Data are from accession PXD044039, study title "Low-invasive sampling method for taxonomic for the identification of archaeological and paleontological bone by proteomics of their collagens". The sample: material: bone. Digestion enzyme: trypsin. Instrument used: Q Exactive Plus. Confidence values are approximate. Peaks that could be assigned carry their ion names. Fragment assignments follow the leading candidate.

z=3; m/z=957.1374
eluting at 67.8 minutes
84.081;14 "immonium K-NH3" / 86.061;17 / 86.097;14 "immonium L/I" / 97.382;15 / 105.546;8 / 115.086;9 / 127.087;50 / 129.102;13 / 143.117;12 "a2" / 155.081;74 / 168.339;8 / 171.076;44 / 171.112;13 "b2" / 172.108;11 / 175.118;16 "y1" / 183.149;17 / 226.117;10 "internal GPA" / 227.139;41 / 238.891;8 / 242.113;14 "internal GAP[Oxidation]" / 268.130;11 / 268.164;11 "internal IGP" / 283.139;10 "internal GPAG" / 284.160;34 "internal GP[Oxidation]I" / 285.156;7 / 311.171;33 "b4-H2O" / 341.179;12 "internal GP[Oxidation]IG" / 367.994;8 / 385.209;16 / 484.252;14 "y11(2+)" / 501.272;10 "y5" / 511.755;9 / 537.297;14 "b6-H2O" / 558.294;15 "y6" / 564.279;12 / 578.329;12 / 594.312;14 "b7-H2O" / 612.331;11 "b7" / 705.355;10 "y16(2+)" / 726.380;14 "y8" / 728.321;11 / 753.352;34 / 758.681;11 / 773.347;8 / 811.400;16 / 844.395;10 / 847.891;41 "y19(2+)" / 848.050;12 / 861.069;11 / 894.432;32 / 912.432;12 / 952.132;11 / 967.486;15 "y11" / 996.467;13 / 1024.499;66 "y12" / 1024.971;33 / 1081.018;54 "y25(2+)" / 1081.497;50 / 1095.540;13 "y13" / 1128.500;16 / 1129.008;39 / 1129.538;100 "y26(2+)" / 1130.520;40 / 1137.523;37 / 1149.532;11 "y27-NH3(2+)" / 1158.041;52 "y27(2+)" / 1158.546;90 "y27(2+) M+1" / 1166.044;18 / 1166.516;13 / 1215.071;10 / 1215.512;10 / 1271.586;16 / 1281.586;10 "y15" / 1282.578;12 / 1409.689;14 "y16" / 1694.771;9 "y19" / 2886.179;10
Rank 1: GLTGP[Oxidation]IGPP[Oxidation]GPAGAP[Oxidation]GDKGEAGPSGPAGPTGAR
Confidence in the match: 35%
Measured neutral mass: 2868.390 Da